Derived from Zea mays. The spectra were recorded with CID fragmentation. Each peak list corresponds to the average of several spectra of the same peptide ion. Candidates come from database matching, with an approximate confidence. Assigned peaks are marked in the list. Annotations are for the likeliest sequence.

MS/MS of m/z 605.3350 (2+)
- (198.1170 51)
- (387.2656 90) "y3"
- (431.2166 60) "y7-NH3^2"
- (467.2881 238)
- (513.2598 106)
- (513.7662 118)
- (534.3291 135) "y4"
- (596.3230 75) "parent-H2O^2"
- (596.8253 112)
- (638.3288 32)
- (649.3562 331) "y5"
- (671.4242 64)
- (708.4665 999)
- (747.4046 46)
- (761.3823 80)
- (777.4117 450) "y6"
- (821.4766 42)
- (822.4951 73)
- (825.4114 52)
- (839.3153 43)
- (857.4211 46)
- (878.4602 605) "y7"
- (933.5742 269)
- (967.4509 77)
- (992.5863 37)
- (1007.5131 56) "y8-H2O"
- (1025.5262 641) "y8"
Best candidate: AIFTQDFIVR (99%)
Modifications: none; Explained intensity: 50%; Bonds covered: 6 of 9; Residues whose order the peaks leave open: A1-I2, I8-R10